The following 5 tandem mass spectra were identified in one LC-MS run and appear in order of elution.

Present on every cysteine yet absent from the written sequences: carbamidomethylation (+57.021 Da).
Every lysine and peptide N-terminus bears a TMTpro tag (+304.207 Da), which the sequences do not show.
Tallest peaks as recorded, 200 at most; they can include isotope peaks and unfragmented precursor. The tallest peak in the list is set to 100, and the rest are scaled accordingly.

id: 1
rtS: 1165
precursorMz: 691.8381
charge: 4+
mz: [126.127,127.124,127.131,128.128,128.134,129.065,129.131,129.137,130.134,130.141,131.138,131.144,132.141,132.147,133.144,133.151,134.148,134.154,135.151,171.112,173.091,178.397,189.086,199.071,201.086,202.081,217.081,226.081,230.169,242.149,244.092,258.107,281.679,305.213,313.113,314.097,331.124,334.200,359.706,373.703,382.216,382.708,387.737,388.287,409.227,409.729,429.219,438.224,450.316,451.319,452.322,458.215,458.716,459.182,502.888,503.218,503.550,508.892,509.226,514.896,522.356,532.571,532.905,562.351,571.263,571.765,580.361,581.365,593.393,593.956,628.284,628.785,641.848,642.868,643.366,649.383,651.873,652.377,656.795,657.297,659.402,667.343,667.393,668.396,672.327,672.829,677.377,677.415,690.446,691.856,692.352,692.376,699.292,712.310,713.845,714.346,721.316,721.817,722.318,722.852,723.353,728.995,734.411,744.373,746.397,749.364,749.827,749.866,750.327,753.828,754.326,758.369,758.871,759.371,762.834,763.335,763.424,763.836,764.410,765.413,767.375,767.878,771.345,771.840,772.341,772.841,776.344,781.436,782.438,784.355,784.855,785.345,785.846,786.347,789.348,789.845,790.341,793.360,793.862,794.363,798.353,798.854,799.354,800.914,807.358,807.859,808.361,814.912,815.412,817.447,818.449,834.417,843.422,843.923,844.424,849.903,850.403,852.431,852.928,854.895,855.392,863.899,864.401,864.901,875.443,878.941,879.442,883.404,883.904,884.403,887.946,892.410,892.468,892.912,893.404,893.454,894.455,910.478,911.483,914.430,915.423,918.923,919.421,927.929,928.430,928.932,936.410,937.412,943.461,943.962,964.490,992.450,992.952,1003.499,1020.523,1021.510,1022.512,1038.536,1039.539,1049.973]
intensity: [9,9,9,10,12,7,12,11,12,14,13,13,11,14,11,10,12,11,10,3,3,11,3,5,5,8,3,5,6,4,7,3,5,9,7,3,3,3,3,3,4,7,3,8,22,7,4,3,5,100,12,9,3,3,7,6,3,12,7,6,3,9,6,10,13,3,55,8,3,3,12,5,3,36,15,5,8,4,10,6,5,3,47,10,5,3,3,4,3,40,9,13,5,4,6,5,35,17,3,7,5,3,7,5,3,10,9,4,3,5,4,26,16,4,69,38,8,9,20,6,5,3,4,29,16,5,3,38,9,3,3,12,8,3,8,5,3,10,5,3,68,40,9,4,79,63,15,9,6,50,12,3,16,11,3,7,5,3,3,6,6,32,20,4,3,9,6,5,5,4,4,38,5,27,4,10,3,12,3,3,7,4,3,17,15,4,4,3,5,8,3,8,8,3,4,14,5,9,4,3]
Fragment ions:
mz,ion
451.32,y1
580.36,y2
667.39,y3
334.20,y3(2+)
781.44,y4
910.48,y5
1038.54,y7
734.41,b4
915.42,b5
458.22,b5(2+)
571.26,b7(2+)
628.28,b8(2+)
656.80,b9(2+)
721.32,b10(2+)
771.84,b11(2+)
807.36,b12(2+)
863.90,b13(2+)
892.41,b14(2+)
927.93,b15(2+)
992.45,b16(2+)
562.35,y2-H2O
281.68,y2-H2O(2+)
649.38,y3-H2O
763.42,y4-H2O
764.41,y4-NH3
382.22,y4-H2O(2+)
382.71,y4-NH3(2+)
892.47,y5-H2O
893.45,y5-NH3
964.49,y6-NH3
1020.52,y7-H2O
1021.51,y7-NH3
817.45,b5-H3PO4
409.23,b5-H3PO4(2+)
672.33,b10-H3PO4(2+)
712.31,b10-H2O(2+)
722.85,b11-H3PO4(2+)
762.83,b11-H2O(2+)
758.37,b12-H3PO4(2+)
798.35,b12-H2O(2+)
814.91,b13-H3PO4(2+)
854.90,b13-H2O(2+)
843.42,b14-H3PO4(2+)
883.40,b14-H2O(2+)
878.94,b15-H3PO4(2+)
918.92,b15-H2O(2+)
943.46,b16-H3PO4(2+)
667.34,precursor-H3PO4(4+)
129.07,internal-GA
171.11,internal-IG
173.09,internal-TA
189.09,internal-SE-CO
199.07,internal-SE-H2O
201.09,internal-AE
202.08,internal-NS
217.08,internal-SE
226.08,internal-EN-H2O
242.15,internal-AIG
244.09,internal-EN
258.11,internal-GAE
313.11,internal-ENS-H2O
331.12,internal-ENS
305.21,cleaved tag
126.13,tag reporter
127.12,tag reporter
127.13,tag reporter
128.13,tag reporter
128.13,tag reporter
129.13,tag reporter
129.14,tag reporter
130.13,tag reporter
130.14,tag reporter
131.14,tag reporter
131.14,tag reporter
132.14,tag reporter
132.15,tag reporter
133.14,tag reporter
133.15,tag reporter
134.15,tag reporter
134.15,tag reporter
135.15,tag reporter
409.73,b5-H3PO4(2+) isotope
452.32,y1 isotope
458.72,b5(2+) isotope
571.77,b7(2+) isotope
581.37,y2 isotope
628.79,b8(2+) isotope
657.30,b9(2+) isotope
668.40,y3 isotope
672.83,b10-H3PO4(2+) isotope
721.82,b10(2+) isotope
722.32,b10(2+) 2nd isotope
723.35,b11-H3PO4(2+) isotope
758.87,b12-H3PO4(2+) isotope
759.37,b12-H3PO4(2+) 2nd isotope
763.34,b11-H2O(2+) isotope
763.84,b11-H2O(2+) 2nd isotope
765.41,y4-NH3 isotope
772.34,b11(2+) isotope
772.84,b11(2+) 2nd isotope
782.44,y4 isotope
798.85,b12-H2O(2+) isotope
799.35,b12-H2O(2+) 2nd isotope
807.86,b12(2+) isotope
808.36,b12(2+) 2nd isotope
815.41,b13-H3PO4(2+) isotope
818.45,b5-H3PO4 isotope
843.92,b14-H3PO4(2+) isotope
844.42,b14-H3PO4(2+) 2nd isotope
855.39,b13-H2O(2+) isotope
864.40,b13(2+) isotope
864.90,b13(2+) 2nd isotope
879.44,b15-H3PO4(2+) isotope
883.90,b14-H2O(2+) isotope
884.40,b14-H2O(2+) 2nd isotope
892.91,b14(2+) isotope
894.46,y5-NH3 isotope
911.48,y5 isotope
919.42,b15-H2O(2+) isotope
928.43,b15(2+) isotope
928.93,b15(2+) 2nd isotope
943.96,b16-H3PO4(2+) isotope
992.95,b16(2+) isotope
1022.51,y7-NH3 isotope
1039.54,y7 isotope
Rank 1: TGRDT[+79.9663]PENGETAIGAENSEK
Est. probability: 95%
Modified residues: phosphorylation on T5
Share of listed intensity explained: 79%
From protein: Formin-binding protein 4 (FNBP4, Q8N3X1)
Protein positions: 475-494
Organism: Homo sapiens

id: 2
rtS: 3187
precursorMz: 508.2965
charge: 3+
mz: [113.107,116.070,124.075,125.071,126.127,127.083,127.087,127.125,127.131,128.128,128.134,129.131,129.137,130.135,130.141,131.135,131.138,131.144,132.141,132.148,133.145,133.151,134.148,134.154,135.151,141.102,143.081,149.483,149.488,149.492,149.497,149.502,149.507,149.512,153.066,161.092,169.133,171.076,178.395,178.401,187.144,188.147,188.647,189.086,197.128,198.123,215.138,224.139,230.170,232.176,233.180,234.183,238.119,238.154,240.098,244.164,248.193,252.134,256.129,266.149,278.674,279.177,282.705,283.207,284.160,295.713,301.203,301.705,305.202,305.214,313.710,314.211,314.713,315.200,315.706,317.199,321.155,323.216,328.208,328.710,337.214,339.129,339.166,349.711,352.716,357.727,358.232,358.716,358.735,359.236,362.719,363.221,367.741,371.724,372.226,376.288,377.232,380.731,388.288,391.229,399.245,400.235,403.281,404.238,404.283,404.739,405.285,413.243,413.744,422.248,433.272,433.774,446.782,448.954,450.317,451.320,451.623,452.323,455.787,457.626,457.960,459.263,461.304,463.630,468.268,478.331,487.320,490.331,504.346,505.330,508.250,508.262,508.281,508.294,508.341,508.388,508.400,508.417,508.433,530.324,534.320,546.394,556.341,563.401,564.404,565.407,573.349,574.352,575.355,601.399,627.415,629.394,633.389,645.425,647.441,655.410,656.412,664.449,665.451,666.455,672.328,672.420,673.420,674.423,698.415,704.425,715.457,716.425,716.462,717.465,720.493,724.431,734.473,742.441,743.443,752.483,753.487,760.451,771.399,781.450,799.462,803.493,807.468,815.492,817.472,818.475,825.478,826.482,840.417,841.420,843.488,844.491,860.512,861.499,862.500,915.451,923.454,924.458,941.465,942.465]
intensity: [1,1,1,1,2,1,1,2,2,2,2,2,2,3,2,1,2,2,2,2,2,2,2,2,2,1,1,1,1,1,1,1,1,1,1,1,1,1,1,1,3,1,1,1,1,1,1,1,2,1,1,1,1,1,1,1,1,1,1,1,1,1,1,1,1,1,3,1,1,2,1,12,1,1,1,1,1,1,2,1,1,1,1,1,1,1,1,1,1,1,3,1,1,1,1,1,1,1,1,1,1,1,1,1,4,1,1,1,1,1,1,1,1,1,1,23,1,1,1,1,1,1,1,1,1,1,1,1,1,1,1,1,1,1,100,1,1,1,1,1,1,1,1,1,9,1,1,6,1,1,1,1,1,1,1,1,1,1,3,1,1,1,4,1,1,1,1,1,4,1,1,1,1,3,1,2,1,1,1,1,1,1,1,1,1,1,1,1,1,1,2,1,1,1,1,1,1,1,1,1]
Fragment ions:
mz,ion
451.32,y1
564.40,y2
282.71,y2(2+)
665.45,y3
752.48,y4
404.28,b1
505.33,b2
672.33,b3
771.40,b4
546.39,y2-H2O
647.44,y3-H2O
734.47,y4-H2O
367.74,y4-H2O(2+)
487.32,b2-H2O
574.35,b3-H3PO4
673.42,b4-H3PO4
760.45,b5-H3PO4
840.42,b5-H2O
861.50,b6-H3PO4
941.47,b6-H2O
376.29,a1
508.29,precursor(3+)
161.09,internal-ST-CO
171.08,internal-ST-H2O
187.14,internal-TL-CO
189.09,internal-ST
197.13,internal-TL-H2O
215.14,internal-TL
305.21,cleaved tag
126.13,tag reporter
127.13,tag reporter
127.13,tag reporter
128.13,tag reporter
128.13,tag reporter
129.13,tag reporter
129.14,tag reporter
130.14,tag reporter
130.14,tag reporter
131.14,tag reporter
131.14,tag reporter
131.14,tag reporter
132.14,tag reporter
132.15,tag reporter
133.15,tag reporter
133.15,tag reporter
134.15,tag reporter
134.15,tag reporter
135.15,tag reporter
188.15,internal-TL-CO isotope
283.21,y2(2+) isotope
405.29,b1 isotope
452.32,y1 isotope
565.41,y2 isotope
575.36,b3-H3PO4 isotope
666.46,y3 isotope
674.42,b4-H3PO4 isotope
753.49,y4 isotope
841.42,b5-H2O isotope
862.50,b6-H3PO4 isotope
942.47,b6-H2O isotope
Rank 1: VTS[+79.9663]VSTLK
Est. probability: 95%
Modified residues: phosphorylation on S3
Share of listed intensity explained: 38%
From protein: Heat shock factor protein 1 (HSF1, Q00613)
Protein positions: 119-126
Organism: Homo sapiens

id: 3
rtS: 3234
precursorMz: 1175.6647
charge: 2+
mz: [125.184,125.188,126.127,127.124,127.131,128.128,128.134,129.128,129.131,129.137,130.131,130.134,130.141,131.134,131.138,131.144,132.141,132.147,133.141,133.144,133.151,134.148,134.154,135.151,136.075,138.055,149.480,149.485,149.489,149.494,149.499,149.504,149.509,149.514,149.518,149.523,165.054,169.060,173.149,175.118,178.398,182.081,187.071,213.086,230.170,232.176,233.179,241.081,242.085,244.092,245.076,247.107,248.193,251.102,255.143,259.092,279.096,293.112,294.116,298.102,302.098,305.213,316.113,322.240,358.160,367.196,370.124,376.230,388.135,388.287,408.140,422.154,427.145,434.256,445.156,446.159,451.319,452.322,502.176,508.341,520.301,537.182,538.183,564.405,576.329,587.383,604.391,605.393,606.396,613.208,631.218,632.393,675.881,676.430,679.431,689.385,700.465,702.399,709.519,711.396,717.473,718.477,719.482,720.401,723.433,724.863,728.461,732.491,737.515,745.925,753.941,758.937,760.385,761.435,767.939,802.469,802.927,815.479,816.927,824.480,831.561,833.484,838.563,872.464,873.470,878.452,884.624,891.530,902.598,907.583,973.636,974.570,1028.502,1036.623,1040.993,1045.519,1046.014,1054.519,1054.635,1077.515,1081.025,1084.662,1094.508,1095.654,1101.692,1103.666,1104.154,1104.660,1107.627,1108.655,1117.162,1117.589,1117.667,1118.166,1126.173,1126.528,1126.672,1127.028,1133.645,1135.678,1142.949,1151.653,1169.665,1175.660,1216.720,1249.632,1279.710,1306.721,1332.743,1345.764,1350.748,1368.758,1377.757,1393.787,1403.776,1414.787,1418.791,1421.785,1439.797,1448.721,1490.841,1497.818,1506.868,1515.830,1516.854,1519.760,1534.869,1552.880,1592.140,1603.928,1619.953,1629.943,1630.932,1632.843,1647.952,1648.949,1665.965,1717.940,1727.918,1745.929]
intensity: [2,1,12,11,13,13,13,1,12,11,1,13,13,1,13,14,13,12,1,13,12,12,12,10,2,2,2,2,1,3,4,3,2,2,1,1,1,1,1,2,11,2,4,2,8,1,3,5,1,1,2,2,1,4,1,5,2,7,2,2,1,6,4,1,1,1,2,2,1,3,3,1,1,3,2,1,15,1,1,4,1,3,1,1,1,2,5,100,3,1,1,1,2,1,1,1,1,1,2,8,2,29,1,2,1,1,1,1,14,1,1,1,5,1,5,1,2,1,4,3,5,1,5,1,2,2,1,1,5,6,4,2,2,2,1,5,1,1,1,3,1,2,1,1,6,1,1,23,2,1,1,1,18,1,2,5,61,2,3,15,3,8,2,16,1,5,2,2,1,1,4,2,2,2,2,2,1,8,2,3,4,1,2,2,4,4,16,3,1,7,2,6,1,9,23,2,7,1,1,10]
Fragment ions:
mz,ion
451.32,y1
508.34,y2
605.39,y3
718.48,y4
831.56,y5
902.60,y6
973.64,y7
1101.69,y8
1216.72,y9
1345.76,y10
737.52,b1
838.56,b2
1249.63,b5
1448.72,b7
724.86,b7(2+)
1519.76,b8
760.39,b8(2+)
1632.84,b9
816.93,b9(2+)
1745.93,b10
873.47,b10(2+)
587.38,y3-H2O
700.47,y4-H2O
1084.66,y8-NH3
1414.79,y11-H3PO4
1515.83,y12-H3PO4
907.58,b3-H3PO4
1036.62,b4-H3PO4
1151.65,b5-H3PO4
1279.71,b6-H3PO4
1350.75,b7-H3PO4
675.88,b7-H3PO4(2+)
1421.79,b8-H3PO4
711.40,b8-H3PO4(2+)
1534.87,b9-H3PO4
767.94,b9-H3PO4(2+)
1647.95,b10-H3PO4
1727.92,b10-H2O
824.48,b10-H3PO4(2+)
709.52,a1
1717.94,a10
1126.67,precursor-H3PO4(2+)
1175.66,precursor(2+)
244.09,internal-DQ
245.08,internal-ED
305.21,cleaved tag
126.13,tag reporter
127.12,tag reporter
127.13,tag reporter
128.13,tag reporter
128.13,tag reporter
129.13,tag reporter
129.13,tag reporter
129.14,tag reporter
130.13,tag reporter
130.13,tag reporter
130.14,tag reporter
131.13,tag reporter
131.14,tag reporter
131.14,tag reporter
132.14,tag reporter
132.15,tag reporter
133.14,tag reporter
133.14,tag reporter
133.15,tag reporter
134.15,tag reporter
134.15,tag reporter
135.15,tag reporter
452.32,y1 isotope
606.40,y3 isotope
719.48,y4 isotope
1648.95,b10-H3PO4 isotope
Rank 1: KTS[+79.9663]EDQAAILPGK
Est. probability: 98%
Modified residues: phosphorylation on S3
Share of listed intensity explained: 67%
From protein: Nuclear factor of activated T-cells, cytoplasmic 3 (NFATC3, Q12968)
Protein positions: 342-354
Organism: Homo sapiens

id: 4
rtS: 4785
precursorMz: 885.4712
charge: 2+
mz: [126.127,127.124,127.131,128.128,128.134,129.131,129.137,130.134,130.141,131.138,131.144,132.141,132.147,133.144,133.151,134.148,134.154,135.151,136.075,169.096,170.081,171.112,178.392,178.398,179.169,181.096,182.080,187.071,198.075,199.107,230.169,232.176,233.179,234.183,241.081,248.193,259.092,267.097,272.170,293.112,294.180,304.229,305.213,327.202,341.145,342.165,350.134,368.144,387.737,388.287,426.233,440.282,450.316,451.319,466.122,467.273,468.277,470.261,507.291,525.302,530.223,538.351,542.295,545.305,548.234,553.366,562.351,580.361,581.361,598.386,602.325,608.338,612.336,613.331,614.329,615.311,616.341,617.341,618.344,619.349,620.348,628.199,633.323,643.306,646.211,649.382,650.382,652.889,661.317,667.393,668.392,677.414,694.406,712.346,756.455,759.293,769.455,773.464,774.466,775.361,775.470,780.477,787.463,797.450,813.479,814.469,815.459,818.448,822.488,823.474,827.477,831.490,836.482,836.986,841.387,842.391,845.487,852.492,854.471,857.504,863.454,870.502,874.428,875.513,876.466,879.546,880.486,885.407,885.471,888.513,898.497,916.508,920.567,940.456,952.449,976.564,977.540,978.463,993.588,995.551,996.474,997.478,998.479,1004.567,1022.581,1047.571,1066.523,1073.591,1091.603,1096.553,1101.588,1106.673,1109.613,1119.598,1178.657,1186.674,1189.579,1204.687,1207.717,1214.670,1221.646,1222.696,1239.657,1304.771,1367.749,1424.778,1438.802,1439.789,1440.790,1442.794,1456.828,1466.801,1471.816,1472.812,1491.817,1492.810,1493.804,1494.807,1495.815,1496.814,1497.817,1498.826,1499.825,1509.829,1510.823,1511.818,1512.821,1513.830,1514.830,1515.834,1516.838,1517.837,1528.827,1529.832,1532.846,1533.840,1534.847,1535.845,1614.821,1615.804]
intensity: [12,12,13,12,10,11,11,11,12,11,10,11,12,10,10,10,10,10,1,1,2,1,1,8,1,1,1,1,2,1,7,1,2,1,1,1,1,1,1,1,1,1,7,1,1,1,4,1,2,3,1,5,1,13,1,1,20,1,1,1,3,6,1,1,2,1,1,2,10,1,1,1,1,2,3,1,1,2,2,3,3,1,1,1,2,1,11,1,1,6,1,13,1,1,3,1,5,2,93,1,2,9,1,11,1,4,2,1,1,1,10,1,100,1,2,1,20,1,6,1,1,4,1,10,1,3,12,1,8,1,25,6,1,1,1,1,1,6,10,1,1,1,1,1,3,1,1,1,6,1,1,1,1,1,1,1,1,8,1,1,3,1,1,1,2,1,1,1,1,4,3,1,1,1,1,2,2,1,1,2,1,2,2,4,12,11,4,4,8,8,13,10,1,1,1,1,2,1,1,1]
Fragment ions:
mz,ion
451.32,y1
580.36,y2
677.41,y3
774.47,y4
387.74,y4(2+)
875.51,y5
1022.58,y6
1189.58,y7
468.28,b1
581.36,b2
996.47,b5
562.35,y2-H2O
756.46,y4-H2O
857.50,y5-H2O
1004.57,y6-H2O
1091.60,y7-H3PO4
1204.69,y8-H3PO4
650.38,b3-H3PO4
797.45,b4-H3PO4
898.50,b5-H3PO4
978.46,b5-H2O
995.55,b6-H3PO4
1221.65,b8-H3PO4
440.28,a1
553.37,a2
836.48,precursor-H3PO4(2+)
876.47,precursor-H2O(2+)
885.47,precursor(2+)
171.11,internal-TP-CO
181.10,internal-TP-H2O
199.11,internal-TP
136.08,immonium Y
305.21,cleaved tag
126.13,tag reporter
127.12,tag reporter
127.13,tag reporter
128.13,tag reporter
128.13,tag reporter
129.13,tag reporter
129.14,tag reporter
130.13,tag reporter
130.14,tag reporter
131.14,tag reporter
131.14,tag reporter
132.14,tag reporter
132.15,tag reporter
133.14,tag reporter
133.15,tag reporter
134.15,tag reporter
134.15,tag reporter
135.15,tag reporter
775.47,y4 isotope
836.99,precursor-H3PO4(2+) isotope
997.48,b5 isotope
998.48,b5 2nd isotope
Rank 1: YLS[+79.9663]FTPPEK
Est. probability: 99%
Modified residues: phosphorylation on S3
Share of listed intensity explained: 64%
From protein: Serine/threonine-protein kinase PAK 2 (PAK2, Q13177)
Protein positions: 139-147
Organism: Homo sapiens

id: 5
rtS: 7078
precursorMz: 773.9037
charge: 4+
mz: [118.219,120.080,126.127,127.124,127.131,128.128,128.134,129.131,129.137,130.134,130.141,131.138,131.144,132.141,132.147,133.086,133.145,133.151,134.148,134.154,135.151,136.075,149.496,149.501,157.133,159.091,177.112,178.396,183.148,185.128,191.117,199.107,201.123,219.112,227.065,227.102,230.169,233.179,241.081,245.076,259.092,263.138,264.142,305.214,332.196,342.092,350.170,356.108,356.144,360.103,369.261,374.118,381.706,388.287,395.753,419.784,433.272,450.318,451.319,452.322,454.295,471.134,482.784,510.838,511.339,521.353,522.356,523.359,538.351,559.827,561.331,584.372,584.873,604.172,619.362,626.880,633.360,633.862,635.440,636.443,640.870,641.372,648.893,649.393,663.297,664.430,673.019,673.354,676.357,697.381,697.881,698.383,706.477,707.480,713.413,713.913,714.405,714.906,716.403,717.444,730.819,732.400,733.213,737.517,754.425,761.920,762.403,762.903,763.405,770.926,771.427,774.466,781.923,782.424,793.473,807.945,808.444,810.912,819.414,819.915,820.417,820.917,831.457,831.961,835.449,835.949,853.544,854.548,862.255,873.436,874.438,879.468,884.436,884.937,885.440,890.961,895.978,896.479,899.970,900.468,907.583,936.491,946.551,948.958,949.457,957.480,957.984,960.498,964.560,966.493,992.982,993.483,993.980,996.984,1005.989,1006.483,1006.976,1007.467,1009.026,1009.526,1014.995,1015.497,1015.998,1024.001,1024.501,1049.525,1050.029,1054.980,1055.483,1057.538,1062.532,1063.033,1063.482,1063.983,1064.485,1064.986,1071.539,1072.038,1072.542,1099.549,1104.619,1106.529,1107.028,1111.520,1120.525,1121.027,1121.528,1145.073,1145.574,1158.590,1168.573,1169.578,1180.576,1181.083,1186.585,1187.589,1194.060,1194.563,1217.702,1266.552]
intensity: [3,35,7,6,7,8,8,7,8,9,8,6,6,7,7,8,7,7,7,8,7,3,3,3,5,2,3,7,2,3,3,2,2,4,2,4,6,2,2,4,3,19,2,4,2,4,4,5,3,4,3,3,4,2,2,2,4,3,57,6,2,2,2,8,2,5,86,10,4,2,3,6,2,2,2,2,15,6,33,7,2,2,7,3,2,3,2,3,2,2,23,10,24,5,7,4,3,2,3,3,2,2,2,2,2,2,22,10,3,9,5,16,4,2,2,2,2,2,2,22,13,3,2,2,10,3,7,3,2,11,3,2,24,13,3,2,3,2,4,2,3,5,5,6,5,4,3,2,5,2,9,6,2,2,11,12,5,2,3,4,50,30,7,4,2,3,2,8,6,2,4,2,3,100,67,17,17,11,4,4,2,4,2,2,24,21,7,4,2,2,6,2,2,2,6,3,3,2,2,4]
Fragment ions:
mz,ion
451.32,y1
522.36,y2
635.44,y3
706.48,y4
853.54,y5
737.52,b1
369.26,b1(2+)
419.78,b2(2+)
559.83,b4(2+)
633.36,b5(2+)
697.88,b6(2+)
762.40,b7(2+)
819.92,b8(2+)
884.44,b9(2+)
948.96,b10(2+)
1063.98,b12(2+)
1120.53,b13(2+)
1194.06,b14(2+)
907.58,b3-H3PO4
454.30,b3-H3PO4(2+)
510.84,b4-H3PO4(2+)
584.37,b5-H3PO4(2+)
648.89,b6-H3PO4(2+)
713.41,b7-H3PO4(2+)
770.93,b8-H3PO4(2+)
810.91,b8-H2O(2+)
835.45,b9-H3PO4(2+)
899.97,b10-H3PO4(2+)
957.48,b11-H3PO4(2+)
1015.00,b12-H3PO4(2+)
1054.98,b12-H2O(2+)
1071.54,b13-H3PO4(2+)
1111.52,b13-H2O(2+)
1145.07,b14-H3PO4(2+)
157.13,internal-AI-CO
185.13,internal-AI
191.12,internal-FA-CO
219.11,internal-FA
227.07,internal-ED-H2O
241.08,internal-EE-H2O
245.08,internal-ED
259.09,internal-EE
332.20,internal-LFA
342.09,internal-EDD-H2O
356.11,internal-EED-H2O
360.10,internal-EDD
374.12,internal-EED
120.08,immonium F
305.21,cleaved tag
126.13,tag reporter
127.12,tag reporter
127.13,tag reporter
128.13,tag reporter
128.13,tag reporter
129.13,tag reporter
129.14,tag reporter
130.13,tag reporter
130.14,tag reporter
131.14,tag reporter
131.14,tag reporter
132.14,tag reporter
132.15,tag reporter
133.15,tag reporter
133.15,tag reporter
134.15,tag reporter
134.15,tag reporter
135.15,tag reporter
452.32,y1 isotope
511.34,b4-H3PO4(2+) isotope
523.36,y2 isotope
584.87,b5-H3PO4(2+) isotope
633.86,b5(2+) isotope
636.44,y3 isotope
649.39,b6-H3PO4(2+) isotope
698.38,b6(2+) isotope
707.48,y4 isotope
713.91,b7-H3PO4(2+) isotope
762.90,b7(2+) isotope
763.41,b7(2+) 2nd isotope
771.43,b8-H3PO4(2+) isotope
820.42,b8(2+) isotope
820.92,b8(2+) 2nd isotope
835.95,b9-H3PO4(2+) isotope
854.55,y5 isotope
884.94,b9(2+) isotope
885.44,b9(2+) 2nd isotope
900.47,b10-H3PO4(2+) isotope
949.46,b10(2+) isotope
957.98,b11-H3PO4(2+) isotope
1015.50,b12-H3PO4(2+) isotope
1016.00,b12-H3PO4(2+) 2nd isotope
1055.48,b12-H2O(2+) isotope
1064.49,b12(2+) isotope
1064.99,b12(2+) 2nd isotope
1072.04,b13-H3PO4(2+) isotope
1072.54,b13-H3PO4(2+) 2nd isotope
1121.03,b13(2+) isotope
1121.53,b13(2+) 2nd isotope
1145.57,b14-H3PO4(2+) isotope
1194.56,b14(2+) isotope
Rank 1: KTS[+79.9663]LFEEDEEDDLFAIAK
Est. probability: 90%
Lower-ranked matches: KT[+79.9663]SLFEEDEEDDLFAIAK, probability 10%
Positional isomers that this scan does not fully resolve.
Modified residues: phosphorylation on S3
Share of listed intensity explained: 76%
From protein: WASH complex subunit 2A (WASHC2A, Q641Q2)
Protein positions: 661-678
Organism: Homo sapiens

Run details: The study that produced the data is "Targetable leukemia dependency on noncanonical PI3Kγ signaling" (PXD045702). The sample was obtained from Homo sapiens. Sample conditions: extract: phosphopeptide enrichment (Fe-NTA). Digestion enzyme: trypsin. Which instrument and fragmentation? Orbitrap Fusion Lumos and HCD.